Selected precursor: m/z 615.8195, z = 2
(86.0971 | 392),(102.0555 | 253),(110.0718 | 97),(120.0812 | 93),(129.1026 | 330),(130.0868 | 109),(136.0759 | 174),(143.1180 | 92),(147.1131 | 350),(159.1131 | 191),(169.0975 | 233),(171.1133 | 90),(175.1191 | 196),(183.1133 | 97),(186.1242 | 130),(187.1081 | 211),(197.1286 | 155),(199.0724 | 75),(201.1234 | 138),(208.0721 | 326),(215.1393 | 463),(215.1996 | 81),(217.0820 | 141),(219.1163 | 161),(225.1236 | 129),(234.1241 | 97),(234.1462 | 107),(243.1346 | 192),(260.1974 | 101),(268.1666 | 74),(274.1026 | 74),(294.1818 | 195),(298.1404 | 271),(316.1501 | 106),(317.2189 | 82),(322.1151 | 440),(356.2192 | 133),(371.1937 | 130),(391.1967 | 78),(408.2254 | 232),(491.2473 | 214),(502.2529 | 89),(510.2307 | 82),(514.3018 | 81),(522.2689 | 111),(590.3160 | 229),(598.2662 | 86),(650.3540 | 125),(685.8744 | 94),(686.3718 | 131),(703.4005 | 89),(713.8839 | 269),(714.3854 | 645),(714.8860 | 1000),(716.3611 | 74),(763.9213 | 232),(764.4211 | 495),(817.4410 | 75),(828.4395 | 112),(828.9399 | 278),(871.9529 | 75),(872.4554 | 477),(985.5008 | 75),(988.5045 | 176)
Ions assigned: 147.1131 [y1 +K], 234.1462 [y2 +S], 491.2473 [y4 +EQ], 590.3160 [y5 +V], 703.4005 [y6 +L], 817.4410 [y7 +N], 988.5045 [y9 +GN], 243.1346 [b2 +EL], 129.1026 [y1-H2O], 130.0868 [y1-NH3], 686.3718 [y6-NH3], 225.1236 [b2-H2O], 510.2307 [b5-H2O], 102.0555 [a1], 215.1393 [a2], 86.0971 [Imm-L/I]
Leading candidate: ELGNNLVEQSK
Certainty: 0.99
Theoretical neutral mass: 1229.6252 Da
Precursor mass error: -0.6 ppm
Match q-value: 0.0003
From protein: Uncharacterized protein (Esi_0132_0046, D8LEL9)
Position in protein: 315-325
Observed mass: 1229.624 Da

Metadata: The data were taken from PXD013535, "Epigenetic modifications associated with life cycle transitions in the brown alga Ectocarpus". Organism: Ectocarpus siliculosus. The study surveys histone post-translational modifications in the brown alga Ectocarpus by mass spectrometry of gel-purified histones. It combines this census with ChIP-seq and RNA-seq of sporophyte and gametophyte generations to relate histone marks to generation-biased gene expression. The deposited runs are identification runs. Sample details: strain: Ec32; material: histones from isolated nuclei; extract: acid-extracted histones, SDS-PAGE gel band, protease digest. Proteolysis was carried out with trypsin. Which instrument and fragmentation? Q Exactive HF-X and HCD.